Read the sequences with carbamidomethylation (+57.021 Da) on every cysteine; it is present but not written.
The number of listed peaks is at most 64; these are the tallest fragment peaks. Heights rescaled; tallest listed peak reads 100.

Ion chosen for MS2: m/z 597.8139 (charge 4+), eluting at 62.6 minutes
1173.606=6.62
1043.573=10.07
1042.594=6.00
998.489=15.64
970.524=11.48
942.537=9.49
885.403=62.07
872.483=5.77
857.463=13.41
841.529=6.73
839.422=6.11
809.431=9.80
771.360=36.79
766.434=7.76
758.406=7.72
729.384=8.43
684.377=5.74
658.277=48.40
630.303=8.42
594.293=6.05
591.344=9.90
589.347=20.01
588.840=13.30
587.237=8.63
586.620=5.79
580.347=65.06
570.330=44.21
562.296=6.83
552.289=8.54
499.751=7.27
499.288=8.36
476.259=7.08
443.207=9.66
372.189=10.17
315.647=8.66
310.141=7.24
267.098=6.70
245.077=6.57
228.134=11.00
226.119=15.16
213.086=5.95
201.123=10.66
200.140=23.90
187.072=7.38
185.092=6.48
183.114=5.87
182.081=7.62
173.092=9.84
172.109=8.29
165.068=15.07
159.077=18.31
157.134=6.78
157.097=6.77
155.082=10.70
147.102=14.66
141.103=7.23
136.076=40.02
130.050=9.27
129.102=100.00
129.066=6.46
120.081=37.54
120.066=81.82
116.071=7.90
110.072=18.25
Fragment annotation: y1 +T (120.066), y15²⁺ (809.431), y21³⁺ (758.406), b2 +DA (187.072), b5 +ERD (587.237), b6 +A (658.277), b7 +L (771.360), b8 +N (885.403), b8²⁺ (443.207), b9 +I (998.489), b9²⁺ (499.751), y2-H2O (201.123), y7-H2O (729.384), y16-NH3²⁺ (857.463), a2 (159.077)
Putative peptide: DAERDALNIETAIKTKGVDEVT - 90%
Mods: none
Share of listed intensity explained: 33%
Cleavages seen: 8 of 21
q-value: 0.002
Stretches of unproven order: E3-D5, E10-V21

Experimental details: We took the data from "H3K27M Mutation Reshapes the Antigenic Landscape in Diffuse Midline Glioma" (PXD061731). Origin (species): Homo sapiens. Experimental condition: strain: BT245; material: cells; genotype: H3K27M knockout (mutant H3F3A allele disrupted); health: diffuse midline glioma, H3K27-altered; treatment: untreated; medium: tumour stem medium; extract: HLA class I immunoprecipitation (W6/32). The peptides were analyzed without enzymatic digestion. Spectra were acquired by HCD fragmentation; the instrument was Orbitrap Exploris 480.